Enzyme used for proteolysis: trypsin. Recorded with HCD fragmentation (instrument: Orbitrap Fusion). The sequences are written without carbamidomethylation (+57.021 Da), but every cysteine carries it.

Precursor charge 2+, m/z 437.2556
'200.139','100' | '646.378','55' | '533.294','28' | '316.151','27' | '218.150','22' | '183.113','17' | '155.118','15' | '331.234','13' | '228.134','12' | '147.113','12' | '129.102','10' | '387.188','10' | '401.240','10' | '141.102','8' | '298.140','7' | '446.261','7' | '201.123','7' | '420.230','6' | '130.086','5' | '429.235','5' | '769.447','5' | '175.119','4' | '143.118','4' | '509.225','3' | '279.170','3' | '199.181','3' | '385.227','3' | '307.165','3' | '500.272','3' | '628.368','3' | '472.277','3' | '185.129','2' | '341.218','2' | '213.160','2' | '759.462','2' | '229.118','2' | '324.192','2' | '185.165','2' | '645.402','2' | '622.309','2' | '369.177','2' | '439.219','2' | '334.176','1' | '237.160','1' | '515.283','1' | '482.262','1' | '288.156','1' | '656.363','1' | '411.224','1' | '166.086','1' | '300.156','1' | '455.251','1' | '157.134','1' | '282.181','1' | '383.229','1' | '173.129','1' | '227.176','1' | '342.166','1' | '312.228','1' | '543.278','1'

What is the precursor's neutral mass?
With 1.00728 as the proton mass, (m/z − 1.00728) × 2 = 872.497 Da.

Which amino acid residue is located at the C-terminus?
It is lysine (K).

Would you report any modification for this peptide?
No.

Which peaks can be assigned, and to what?
129.102  y1-H2O
130.086  y1-NH3
147.113  y1
157.134  IA-CO internal
185.129  IA internal
199.181  IL-CO internal
200.139  a2
201.123  y2-NH3
218.150  y2
227.176  IL internal
228.134  b2
229.118  DI internal
298.140  LSD-H2O internal
300.156  DIA internal
316.151  LSD internal
324.192  b3-NH3
331.234  y3
341.218  b3
387.188  SDIA internal
411.224  b4-NH3
429.235  y4-NH3
446.261  y4
515.283  y5-H2O
533.294  y5
543.278  b5
628.368  y6-H2O
646.378  y6
656.363  b6
759.462  y7

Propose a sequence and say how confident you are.
1) NILSDIAK, probability 0.99

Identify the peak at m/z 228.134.
The ion at m/z 228.134 is b2, corresponding to the first 2 residues (NI), charge 1+.

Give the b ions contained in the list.
b2, b3, b5 and b6.